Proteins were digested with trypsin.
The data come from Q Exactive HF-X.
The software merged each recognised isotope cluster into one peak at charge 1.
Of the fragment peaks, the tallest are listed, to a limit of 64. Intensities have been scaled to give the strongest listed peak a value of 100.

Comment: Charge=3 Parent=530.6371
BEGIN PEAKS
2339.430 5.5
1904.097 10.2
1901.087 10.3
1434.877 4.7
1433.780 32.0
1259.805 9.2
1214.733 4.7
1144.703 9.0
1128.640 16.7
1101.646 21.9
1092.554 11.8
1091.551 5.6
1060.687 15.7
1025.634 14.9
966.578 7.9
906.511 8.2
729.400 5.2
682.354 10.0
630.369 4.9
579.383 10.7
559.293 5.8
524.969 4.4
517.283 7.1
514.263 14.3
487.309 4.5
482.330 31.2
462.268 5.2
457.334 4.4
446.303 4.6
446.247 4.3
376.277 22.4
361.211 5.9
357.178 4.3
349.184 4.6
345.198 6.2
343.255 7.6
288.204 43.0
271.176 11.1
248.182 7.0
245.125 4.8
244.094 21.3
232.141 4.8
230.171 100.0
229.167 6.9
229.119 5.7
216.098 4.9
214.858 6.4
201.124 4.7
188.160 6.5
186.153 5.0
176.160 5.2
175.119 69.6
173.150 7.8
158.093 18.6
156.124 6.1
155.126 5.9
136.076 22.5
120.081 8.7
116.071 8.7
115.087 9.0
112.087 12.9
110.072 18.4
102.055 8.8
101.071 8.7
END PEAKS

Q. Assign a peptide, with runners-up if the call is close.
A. (tmt)-LRPPSQGYLSSR (high, 99%)

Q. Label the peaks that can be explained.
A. 101.07 imm. Q; 112.09 imm. R-17; 136.08 imm. Y; 158.09 y1-17; 175.12 y1; 230.17 tag ion; 245.13 y2-17; 343.26 b1; 349.18 y3; 462.27 y4; 482.33 b2-17; 579.38 b3-17; 682.35 y6; 1091.55 y10; 1128.64 b8

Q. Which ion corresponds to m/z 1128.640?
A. The ion b8 accounts for m/z 1128.640: the first 8 residues (LRPPSQGY), charge 1+.